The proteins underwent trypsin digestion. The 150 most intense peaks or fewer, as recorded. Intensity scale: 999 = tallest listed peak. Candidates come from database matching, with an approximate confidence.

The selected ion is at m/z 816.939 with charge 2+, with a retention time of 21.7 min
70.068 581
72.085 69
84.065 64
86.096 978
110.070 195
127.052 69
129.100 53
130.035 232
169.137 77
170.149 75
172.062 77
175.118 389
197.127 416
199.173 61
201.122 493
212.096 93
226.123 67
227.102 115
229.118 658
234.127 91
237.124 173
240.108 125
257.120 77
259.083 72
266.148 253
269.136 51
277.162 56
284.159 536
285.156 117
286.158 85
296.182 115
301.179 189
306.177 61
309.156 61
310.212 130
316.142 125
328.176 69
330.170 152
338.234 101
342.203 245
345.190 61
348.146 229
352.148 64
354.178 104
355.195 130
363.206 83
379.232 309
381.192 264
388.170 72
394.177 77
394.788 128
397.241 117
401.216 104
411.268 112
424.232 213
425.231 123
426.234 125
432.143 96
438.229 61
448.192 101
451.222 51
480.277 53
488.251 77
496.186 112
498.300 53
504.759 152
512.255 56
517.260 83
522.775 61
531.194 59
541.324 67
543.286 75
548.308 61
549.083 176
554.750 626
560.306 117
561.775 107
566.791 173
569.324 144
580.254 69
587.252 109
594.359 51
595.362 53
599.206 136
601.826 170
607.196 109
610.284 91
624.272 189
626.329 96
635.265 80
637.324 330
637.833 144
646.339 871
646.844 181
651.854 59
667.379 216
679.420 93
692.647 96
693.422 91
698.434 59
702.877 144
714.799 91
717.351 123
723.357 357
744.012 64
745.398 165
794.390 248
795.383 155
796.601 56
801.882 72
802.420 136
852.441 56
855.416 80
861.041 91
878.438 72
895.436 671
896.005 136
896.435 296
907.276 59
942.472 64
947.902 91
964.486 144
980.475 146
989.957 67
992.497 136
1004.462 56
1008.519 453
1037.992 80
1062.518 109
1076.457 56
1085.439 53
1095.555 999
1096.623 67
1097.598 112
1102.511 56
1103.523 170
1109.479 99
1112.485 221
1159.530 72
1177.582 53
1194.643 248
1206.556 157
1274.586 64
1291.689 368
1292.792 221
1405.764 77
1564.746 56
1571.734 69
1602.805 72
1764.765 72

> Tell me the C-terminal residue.
Arginine, written R.

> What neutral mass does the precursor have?
The calculation (m/z − 1.00728) × 2 returns 1631.863 Da.

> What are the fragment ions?
y1 +R (175.118), y4 +HTF (560.306), y5 +Y (723.357), y6 +A (794.390), y7 +T (895.436), y8 +I (1008.519), y8^2+ (504.759), y9 +S (1095.555), y10 +V (1194.643), y11 +P (1291.689), y11^2+ (646.339), y12^2+ +L (702.877), b2 +ID (229.118), b3 +L (342.203), y10-NH3 (1177.582), y11-H2O^2+ (637.324), a2 (201.122), internal PV-CO (169.137), internal PV (197.127), internal PVS-H2O (266.148), internal PVS (284.159), internal LPV (310.212), internal LPVS (397.241), internal PVSITA (569.324), imm L/I (86.096), imm H (110.070), internal PVS isotope (285.156), y11-H2O^2+ isotope (637.833), y11^2+ isotope (646.844), y6 isotope (795.383), y7 isotope (896.435)

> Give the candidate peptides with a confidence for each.
IDLPVSITAYHTFR, 99%

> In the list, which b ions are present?
b2 and b3.

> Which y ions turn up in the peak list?
y1, y4, y5, y6, y7, y8, y9, y10, y11 and y12.